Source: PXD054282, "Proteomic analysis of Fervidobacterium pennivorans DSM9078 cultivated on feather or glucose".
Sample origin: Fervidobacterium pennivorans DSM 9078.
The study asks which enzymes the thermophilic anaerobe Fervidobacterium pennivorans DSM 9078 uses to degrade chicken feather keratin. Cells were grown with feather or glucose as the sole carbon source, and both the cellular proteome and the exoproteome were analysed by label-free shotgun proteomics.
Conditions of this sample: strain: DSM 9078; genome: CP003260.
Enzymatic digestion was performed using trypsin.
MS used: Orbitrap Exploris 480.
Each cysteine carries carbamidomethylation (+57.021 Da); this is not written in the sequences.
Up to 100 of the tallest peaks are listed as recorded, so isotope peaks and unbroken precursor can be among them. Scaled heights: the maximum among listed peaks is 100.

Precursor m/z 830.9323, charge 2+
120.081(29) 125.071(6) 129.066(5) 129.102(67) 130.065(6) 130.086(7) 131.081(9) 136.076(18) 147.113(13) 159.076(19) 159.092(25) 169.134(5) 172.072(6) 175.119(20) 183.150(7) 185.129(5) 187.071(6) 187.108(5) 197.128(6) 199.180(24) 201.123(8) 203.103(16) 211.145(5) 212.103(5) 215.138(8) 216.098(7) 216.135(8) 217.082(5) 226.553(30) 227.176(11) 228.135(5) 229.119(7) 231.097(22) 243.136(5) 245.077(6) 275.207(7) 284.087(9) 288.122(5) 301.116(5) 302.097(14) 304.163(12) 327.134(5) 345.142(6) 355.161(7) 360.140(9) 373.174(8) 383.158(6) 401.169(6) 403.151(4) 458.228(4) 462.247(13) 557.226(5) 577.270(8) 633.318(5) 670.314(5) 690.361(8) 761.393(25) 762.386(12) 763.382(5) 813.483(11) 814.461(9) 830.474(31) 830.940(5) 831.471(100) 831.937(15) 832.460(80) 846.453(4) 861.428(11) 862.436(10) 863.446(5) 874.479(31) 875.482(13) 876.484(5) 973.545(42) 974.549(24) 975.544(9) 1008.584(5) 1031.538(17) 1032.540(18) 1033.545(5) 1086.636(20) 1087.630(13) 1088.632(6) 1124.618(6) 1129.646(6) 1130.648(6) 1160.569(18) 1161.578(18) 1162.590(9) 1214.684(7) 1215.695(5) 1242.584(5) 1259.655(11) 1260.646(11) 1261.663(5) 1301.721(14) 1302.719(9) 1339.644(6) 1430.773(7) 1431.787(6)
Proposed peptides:
- TEESQIVLAIDWTR - almost certain, 99%
Modified residues: none | Precursor mass error: +2.0 ppm | Explained intensity: 29% | Protein match: DUF4382 domain-containing protein (Ferpe_0803, H9UBM6) | Taxon: Fervidobacterium pennivorans | Observed mass: 1659.850 Da | Residues whose order the peaks leave open: T1-E2, W12-T13
Marked peaks: Imm-W 159.09; y1+ 175.12; a2+ 203.10; b2+ 231.10; internal ESQ 345.14; b3+ 360.14; y3+ 462.25; b5-H2O+ 557.23; y4+ 577.27; b6-H2O+ 670.31; y5+ 690.36; y6+ 761.39; y7+ 874.48; y7+ M+1 875.48; y7+ M+2 876.48; y8+ 973.55; y8+ M+1 974.55; y8+ M+2 975.54; y9+ 1086.64; y9+ M+1 1087.63; y9+ M+2 1088.63; y10+ 1214.68; y10+ M+1 1215.70; y11+ 1301.72; y11+ M+1 1302.72; y12+ 1430.77; y12+ M+1 1431.79